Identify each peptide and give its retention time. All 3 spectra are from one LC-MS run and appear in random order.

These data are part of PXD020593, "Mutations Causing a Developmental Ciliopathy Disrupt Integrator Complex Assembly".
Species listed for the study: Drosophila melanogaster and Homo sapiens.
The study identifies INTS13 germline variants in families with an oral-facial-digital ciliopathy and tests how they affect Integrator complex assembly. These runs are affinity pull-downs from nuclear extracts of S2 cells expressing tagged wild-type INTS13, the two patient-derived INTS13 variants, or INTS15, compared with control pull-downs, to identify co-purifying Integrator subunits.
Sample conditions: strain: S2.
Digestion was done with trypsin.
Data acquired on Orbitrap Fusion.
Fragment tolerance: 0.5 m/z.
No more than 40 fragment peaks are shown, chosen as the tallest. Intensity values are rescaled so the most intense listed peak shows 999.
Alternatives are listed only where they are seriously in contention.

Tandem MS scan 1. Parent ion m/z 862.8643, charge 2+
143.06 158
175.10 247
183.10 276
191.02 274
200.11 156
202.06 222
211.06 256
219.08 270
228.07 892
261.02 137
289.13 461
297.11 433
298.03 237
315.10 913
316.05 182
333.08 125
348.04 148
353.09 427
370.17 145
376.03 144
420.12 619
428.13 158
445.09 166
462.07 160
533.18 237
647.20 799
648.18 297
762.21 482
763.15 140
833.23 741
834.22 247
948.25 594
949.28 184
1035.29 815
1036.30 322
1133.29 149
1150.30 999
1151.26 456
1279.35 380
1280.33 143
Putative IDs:
1. LNSMEDSDADNLMNR | very strong, 99%
Identified fragments: {"y10": 1150.30, "b3": 315.10, "b2": 228.07, "y9": 1035.29, "y5": 647.20, "y7": 833.23, "y3": 420.12, "y8": 948.25, "y6": 762.21, "y2": 289.13, "y10+i": 1151.26, "b3-H2O": 297.11, "y11": 1279.35, "y9+i": 1036.30, "y5+i": 648.18, "b2-NH3": 211.06, "y7+i": 834.22, "y1": 175.10, "y4": 533.18, "y8+i": 949.28, "b4-H2O": 428.13, "a2": 200.11, "y10-NH3": 1133.29, "y11+i": 1280.33, "y6+i": 763.15}
Retention time: 19.0 min

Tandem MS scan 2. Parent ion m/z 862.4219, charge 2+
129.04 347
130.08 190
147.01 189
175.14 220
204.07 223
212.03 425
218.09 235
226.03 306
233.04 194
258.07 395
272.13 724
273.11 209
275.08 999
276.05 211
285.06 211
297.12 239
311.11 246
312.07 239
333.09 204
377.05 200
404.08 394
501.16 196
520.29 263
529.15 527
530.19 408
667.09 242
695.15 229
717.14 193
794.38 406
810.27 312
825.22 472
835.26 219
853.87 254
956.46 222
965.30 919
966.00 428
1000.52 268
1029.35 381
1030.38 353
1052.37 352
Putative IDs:
1. HHFSWPFQQPVDAK | very strong, 99%
Identified fragments: {"b2": 275.08, "y5": 529.15, "y13²⁺": 794.38, "b3-H2O": 404.08, "y9": 1029.35, "y1-H2O": 129.04, "a5": 667.09, "y2": 218.09, "b5": 695.15, "y3": 333.09, "y1": 147.01}
Retention time: 20.4 min

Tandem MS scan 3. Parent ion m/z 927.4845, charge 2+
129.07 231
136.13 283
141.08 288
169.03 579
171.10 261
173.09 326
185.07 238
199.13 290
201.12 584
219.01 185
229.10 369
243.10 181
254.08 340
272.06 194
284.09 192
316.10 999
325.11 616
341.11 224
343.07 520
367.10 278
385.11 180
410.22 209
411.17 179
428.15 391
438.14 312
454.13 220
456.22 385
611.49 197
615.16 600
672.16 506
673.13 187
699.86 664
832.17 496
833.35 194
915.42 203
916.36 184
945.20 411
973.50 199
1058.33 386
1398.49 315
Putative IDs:
1. LGLTAPSGVLLC[+57.0215]GPPGC[+57.0215]GK | very strong, 99%
Identified fragments: {"y14²⁺": 699.86, "y6": 615.16, "y7": 672.16, "y8": 832.17, "y9": 945.20, "a5": 428.15, "y10": 1058.33, "b5": 456.22, "y14": 1398.49, "b5-H2O": 438.14, "b4-H2O": 367.10, "b2": 171.10, "y1-H2O": 129.07, "y8+i": 833.35, "b3": 284.09, "y7+i": 673.13, "b4": 385.11}
Retention time: 27.0 min